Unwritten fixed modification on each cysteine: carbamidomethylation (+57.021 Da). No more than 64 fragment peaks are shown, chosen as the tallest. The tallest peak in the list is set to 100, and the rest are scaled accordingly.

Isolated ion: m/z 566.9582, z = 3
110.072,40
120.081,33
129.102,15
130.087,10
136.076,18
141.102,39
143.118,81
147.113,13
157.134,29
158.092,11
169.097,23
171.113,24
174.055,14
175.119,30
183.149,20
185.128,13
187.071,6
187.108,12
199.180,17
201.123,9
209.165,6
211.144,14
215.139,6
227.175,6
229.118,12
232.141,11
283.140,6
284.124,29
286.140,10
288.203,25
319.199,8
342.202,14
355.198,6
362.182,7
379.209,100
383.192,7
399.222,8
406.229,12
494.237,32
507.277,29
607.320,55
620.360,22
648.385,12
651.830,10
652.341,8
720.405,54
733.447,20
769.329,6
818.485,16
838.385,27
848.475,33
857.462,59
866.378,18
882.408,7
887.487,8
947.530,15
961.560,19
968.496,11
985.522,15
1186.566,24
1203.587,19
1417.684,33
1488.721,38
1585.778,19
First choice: LPADVW[+31.9898]QHLLDFGR
Est. probability: 0.90
Modifications: dioxidation on W6
Error: +0.1 ppm
Intensity explained: 60%
Cleavages seen: 13 of 13
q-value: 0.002
Residues whose order the peaks leave open: none
Peak annotations: 379.21 (y3), 857.46 (y7), 607.32 (y5), 720.41 (y6), 110.07 (immonium H), 141.10 (internal PA-CO), 1488.72 (y12), 120.08 (immonium F), 1417.68 (y11), 494.24 (y4), 175.12 (y1), 284.12 (internal PAD), 1186.57 (y9-NH3), 169.10 (internal PA), 183.15 (a2), 1203.59 (y9), 1585.78 (y13), 199.18 (internal LL-CO), 985.52 (y8), 342.20 (internal LLD), 211.14 (b2), 229.12 (internal LD), 968.50 (y8-NH3), 232.14 (y2), 158.09 (y1-NH3), 286.14 (internal ADV), 651.83 (y10++), 201.12 (internal LD-CO), 362.18 (y3-NH3), 383.19 (internal PADV), 227.18 (internal LL), 187.07 (internal AD)

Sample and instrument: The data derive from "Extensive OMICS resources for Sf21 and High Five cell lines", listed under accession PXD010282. The study's record names Spodoptera frugiperda and Trichoplusia ni. Experimental condition: strain: Sf21; material: cells; extract: tryptic peptides, high pH reversed-phase prefractionated; method: MaxQuant Andromeda peak list, HCD FTMS. Enzyme used for proteolysis: trypsin. Note that fragments of known charge are reported as if singly charged.